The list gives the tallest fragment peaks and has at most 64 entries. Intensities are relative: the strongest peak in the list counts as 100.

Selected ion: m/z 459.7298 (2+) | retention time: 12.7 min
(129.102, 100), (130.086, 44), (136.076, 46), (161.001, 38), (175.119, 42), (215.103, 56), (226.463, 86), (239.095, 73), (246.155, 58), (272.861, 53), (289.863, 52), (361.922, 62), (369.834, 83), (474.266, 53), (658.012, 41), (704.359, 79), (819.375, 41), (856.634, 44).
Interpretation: VDTEIDAR [0.99]
PTMs: none
Formula: C37H63N11O16
Precursor error: -0.4 ppm
Bond coverage: 5 of 7
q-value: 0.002
Neutral mass: 917.445 Da
Explained peaks:
704.359: y6
246.155: y2
215.103: b2
474.266: y4
175.119: y1
819.375: y7

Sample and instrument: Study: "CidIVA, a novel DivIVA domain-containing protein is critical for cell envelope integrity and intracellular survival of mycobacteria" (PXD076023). Recorded for this sample: organism: Mycobacterium smegmatis; material: cell lysate immunoprecipitate; treatment: anti-FLAG pull-down; time: 12 h growth. The digesting enzyme was trypsin. Spectra from orbitrap, fragmentation method HCD.